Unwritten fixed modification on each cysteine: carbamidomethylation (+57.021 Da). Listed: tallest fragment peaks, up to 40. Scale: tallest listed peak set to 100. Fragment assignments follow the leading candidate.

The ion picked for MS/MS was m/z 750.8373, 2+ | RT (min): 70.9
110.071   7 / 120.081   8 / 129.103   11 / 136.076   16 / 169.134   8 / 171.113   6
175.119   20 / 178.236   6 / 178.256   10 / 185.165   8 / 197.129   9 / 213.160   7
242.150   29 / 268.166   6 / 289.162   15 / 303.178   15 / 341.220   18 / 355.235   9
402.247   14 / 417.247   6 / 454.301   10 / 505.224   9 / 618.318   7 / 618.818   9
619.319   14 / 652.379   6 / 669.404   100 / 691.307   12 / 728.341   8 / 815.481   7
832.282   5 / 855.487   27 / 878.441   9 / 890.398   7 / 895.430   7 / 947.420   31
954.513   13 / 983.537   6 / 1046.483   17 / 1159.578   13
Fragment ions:
175.119	y1 +R
289.162	y2 +N
402.247	y3 +I
669.404	y6 +PAV
855.487	y7 +W
983.537	y8 +Q
832.282	b7
652.379	y6-17
268.166	PAV internal
Interpretation: DGDDDQWPAVINR (confidence 0.99)
Mods: none; Monoisotopic mass: 1499.6641 Da; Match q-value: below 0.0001; Species: Moorella thermoacetica; Measured neutral mass: 1499.660 Da

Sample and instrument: The sample comes from Moorella thermoacetica ATCC 39073. Sample details: strain: ATCC 39073. The protease used was trypsin. Which instrument and fragmentation? Orbitrap Fusion Lumos and HCD.